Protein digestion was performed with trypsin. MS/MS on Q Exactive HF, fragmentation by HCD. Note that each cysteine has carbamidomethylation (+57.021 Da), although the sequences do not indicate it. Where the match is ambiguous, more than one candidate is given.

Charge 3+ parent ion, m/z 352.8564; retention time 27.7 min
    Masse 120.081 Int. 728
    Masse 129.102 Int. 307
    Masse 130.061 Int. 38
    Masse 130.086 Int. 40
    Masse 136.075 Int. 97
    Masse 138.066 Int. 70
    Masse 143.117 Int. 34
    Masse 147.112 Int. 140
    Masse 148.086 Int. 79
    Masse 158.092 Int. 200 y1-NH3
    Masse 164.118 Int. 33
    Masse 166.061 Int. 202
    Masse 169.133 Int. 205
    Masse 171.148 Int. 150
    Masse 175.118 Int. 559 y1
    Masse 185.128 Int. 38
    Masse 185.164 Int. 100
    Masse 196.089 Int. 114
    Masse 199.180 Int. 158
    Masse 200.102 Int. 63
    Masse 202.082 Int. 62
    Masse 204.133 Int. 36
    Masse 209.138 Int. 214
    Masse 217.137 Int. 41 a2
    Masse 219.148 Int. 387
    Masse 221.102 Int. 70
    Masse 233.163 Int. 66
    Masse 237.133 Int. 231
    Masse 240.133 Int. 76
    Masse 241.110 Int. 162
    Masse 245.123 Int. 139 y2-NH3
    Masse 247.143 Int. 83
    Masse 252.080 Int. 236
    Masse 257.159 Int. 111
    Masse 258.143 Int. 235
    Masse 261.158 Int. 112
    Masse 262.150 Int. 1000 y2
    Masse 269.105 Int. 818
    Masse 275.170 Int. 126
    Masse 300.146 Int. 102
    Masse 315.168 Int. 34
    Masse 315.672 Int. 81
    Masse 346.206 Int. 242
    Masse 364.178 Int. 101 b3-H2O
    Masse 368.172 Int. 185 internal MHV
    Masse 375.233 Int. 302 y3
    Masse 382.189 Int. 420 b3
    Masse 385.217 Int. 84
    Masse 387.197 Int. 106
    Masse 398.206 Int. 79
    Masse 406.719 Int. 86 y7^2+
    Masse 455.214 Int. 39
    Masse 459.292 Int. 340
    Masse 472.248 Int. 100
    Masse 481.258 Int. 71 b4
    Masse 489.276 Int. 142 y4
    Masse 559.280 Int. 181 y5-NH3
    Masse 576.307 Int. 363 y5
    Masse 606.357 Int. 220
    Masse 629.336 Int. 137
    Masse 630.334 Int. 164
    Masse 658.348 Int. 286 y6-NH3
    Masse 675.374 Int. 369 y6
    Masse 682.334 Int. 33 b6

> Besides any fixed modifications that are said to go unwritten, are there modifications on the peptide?
Negative.

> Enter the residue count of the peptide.
The peptide is 9 residues long.

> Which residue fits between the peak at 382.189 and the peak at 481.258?
Delta = 99.069; match: valine (V) (residue mass 99.068).

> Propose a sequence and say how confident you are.
- LMHVSNLSR (confident, 99%)

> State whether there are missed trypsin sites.
There are none.

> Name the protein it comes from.
Ankycorbin (Rai14, Q9EP71), residues 683 to 691.